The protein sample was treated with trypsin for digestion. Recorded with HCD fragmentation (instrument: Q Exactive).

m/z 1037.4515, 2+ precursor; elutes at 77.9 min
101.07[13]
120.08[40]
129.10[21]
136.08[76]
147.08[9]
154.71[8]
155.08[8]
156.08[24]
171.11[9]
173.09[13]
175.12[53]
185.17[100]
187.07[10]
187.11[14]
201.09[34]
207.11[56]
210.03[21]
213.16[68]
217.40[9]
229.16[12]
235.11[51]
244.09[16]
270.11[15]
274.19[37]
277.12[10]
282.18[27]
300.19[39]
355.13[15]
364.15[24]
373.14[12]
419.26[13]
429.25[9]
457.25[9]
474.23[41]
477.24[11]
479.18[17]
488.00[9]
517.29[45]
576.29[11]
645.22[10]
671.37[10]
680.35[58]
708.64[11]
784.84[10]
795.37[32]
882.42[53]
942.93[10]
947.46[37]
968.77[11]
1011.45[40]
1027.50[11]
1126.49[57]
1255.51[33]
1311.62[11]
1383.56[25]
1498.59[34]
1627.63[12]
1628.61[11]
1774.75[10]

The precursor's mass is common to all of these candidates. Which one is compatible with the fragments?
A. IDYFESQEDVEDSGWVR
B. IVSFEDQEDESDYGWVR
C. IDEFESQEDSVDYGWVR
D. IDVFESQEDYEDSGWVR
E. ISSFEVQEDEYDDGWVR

B

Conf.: 99%
Matched peaks:
m/z 101.07: imm Q
m/z 120.08: imm F
m/z 136.08: imm Y
m/z 175.12: y1
m/z 185.17: a2
m/z 187.11: VS internal
m/z 207.11: SF-CO internal
m/z 213.16: b2
m/z 235.11: SF internal
m/z 244.09: DQ internal
m/z 274.19: y2
m/z 277.12: FE internal
m/z 282.18: b3-H2O
m/z 300.19: b3
m/z 355.13: EDQ-H2O internal
m/z 364.15: SFE internal
m/z 373.14: EDQ internal
m/z 429.25: b4-H2O
m/z 479.18: SFED internal
m/z 517.29: y4
m/z 576.29: b5
m/z 680.35: y5
m/z 795.37: y6
m/z 882.42: y7
m/z 1011.45: y8
m/z 1126.49: y9
m/z 1255.51: y10
m/z 1383.56: y11
m/z 1498.59: y12
m/z 1627.63: y13
m/z 1774.75: y14